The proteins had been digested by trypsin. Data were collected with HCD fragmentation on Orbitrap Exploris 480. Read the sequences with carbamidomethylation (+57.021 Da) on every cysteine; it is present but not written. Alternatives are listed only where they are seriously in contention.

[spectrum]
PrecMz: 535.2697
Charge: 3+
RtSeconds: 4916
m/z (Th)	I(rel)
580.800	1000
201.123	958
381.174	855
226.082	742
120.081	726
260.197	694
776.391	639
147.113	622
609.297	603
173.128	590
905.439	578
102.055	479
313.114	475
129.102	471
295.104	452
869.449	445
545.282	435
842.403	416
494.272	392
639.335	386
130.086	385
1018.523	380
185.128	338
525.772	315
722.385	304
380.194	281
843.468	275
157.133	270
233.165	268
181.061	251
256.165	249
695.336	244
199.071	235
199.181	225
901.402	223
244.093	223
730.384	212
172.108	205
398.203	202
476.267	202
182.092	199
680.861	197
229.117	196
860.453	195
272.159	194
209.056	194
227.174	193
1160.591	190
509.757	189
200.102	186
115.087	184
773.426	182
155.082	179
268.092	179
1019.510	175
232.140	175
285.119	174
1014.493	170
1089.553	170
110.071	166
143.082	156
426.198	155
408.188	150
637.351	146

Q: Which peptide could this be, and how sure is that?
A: ENSLAALEHYSELK
Certainty: secure

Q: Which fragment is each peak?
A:
a(1)	102.055
imm(H)	110.071
internal AA-CO	115.087
y(1)-H2O	129.102
y(1)-NH3	130.086
internal AA	143.082
y(1)	147.113
internal LA-CO	157.133
internal SL-CO	173.128
internal LA	185.128
internal SL	201.123
b(2)-H2O	226.082
b(2)	244.093
internal LAA	256.165
y(2)	260.197
internal SLA	272.159
b(3)-H2O	313.114
y(6)-NH3²⁺	380.194
b(4)-H2O	426.198
y(4)	476.267
y(8)²⁺	509.757
y(9)²⁺	545.282
y(10)²⁺	580.800
y(11)²⁺	637.351
y(5)	639.335
y(12)²⁺	680.861
y(6)	776.391
y(7)	905.439
y(8)	1018.523
y(9)	1089.553
y(10)	1160.591
Likely also present: QAFLDYVGR (2+, m/z 534.78): b(2) 200.102, y(2) 232.140, y(4) 494.272, y(5) 609.297, y(6) 722.385, y(7) 869.449